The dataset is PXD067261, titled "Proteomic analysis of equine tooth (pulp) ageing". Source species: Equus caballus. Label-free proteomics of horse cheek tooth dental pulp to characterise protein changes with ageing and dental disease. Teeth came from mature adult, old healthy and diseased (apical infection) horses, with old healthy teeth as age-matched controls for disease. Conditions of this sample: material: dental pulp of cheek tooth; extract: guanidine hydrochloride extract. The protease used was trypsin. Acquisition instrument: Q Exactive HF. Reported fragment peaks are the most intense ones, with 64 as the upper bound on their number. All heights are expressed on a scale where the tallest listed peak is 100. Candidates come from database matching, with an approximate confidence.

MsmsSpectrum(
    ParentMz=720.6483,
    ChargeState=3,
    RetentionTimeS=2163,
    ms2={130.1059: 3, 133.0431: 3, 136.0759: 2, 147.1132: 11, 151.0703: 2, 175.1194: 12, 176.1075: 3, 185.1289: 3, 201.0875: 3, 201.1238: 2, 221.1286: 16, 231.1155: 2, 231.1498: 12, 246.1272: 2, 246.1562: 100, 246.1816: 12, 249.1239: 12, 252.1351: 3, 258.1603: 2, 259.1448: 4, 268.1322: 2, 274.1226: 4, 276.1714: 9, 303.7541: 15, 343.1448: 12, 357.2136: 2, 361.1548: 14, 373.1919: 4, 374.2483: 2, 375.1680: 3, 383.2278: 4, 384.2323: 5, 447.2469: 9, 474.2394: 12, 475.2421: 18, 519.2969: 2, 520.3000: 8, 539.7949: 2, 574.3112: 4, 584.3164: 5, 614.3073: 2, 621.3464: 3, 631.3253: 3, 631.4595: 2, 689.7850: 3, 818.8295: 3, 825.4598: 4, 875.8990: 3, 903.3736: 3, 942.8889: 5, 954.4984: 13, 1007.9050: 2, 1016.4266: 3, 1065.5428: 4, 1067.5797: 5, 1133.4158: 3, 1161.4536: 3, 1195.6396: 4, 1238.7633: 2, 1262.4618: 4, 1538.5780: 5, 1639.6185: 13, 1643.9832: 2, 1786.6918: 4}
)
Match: KFTFEEAEEEC[+57.0215]ENRDAR
Assignment confidence: secure, 99%
Error: +0.2 ppm
Backbone bonds with an ion: 8 of 16
Protein match: Versican core protein (VCAN, A0A5F5PVK6)
Protein positions: 261-277
Taxon: Equus caballus
Observed mass: 2158.923 Da
Assignments: C(cam) immonium (133.04); y1 (175.12); y2 (246.16); b2-H2O (258.16); y4(2+) (259.14); b2 (276.17); y5-NH3 (614.31); y5 (631.33); y11(2+) (689.79); y13(2+) (818.83); y7-NH3 (903.37); y15(2+) (942.89); y16-NH3(2+) (1007.91); y16(2+) (1016.43); y9-NH3 (1161.45)